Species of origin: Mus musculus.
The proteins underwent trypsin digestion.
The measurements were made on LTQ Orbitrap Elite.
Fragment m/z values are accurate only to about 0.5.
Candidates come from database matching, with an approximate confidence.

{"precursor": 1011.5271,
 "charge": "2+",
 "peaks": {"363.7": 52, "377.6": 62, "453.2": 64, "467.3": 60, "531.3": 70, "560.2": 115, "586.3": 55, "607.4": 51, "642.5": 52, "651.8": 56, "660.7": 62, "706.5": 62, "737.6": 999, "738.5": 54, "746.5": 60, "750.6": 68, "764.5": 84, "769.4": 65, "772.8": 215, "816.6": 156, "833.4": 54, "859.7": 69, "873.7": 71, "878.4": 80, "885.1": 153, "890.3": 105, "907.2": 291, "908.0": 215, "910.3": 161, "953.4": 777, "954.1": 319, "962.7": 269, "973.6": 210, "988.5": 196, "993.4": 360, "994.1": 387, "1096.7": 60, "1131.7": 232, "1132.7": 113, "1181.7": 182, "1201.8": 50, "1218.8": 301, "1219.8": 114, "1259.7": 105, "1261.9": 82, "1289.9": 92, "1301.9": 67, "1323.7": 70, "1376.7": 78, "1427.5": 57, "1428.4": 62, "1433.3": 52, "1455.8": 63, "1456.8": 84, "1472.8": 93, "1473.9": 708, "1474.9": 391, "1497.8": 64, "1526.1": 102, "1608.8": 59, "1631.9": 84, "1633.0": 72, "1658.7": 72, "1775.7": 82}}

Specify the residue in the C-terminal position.
K (lysine).

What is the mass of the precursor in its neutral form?
Neutral mass = 2 × (m/z − 1.00728) = 2021.040 Da.

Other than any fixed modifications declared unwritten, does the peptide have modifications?
Affirmative: a heavy SILAC label on K15 and a heavy SILAC label on K21.

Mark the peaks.
ion	m/z
y_9	973.6
y_11	1131.7
y_12	1218.8
y_13	1289.9
y_14	1376.7
y_15	1473.9
y_15++	737.6
y_16++	772.8
y_17	1631.9
y_17++	816.6
y_18++	890.3
y_8-NH3	859.7
y_12-NH3	1201.8
y_15-H2O	1455.8
y_15-NH3	1456.8
b_6-H2O	531.3
b_17-H2O	1608.8
a_16	1497.8
y_11 iso1	1132.7
y_12 iso1	1219.8
y_15 iso1	1474.9
y_17 iso1	1633.0

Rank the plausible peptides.
GSVFSAPSASGTPNK(+8.01)ETAGLK(+8.01) [very high]

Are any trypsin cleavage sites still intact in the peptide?
Missed sites: 0.

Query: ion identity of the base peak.
That's y_15++ at m/z 737.6, in other words the last 15 residues (PSASGTPNKETAGLK), charge 2+.

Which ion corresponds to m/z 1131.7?
mz=1131.7; ion=y_11; description=the last 11 residues (GTPNKETAGLK), charge 1+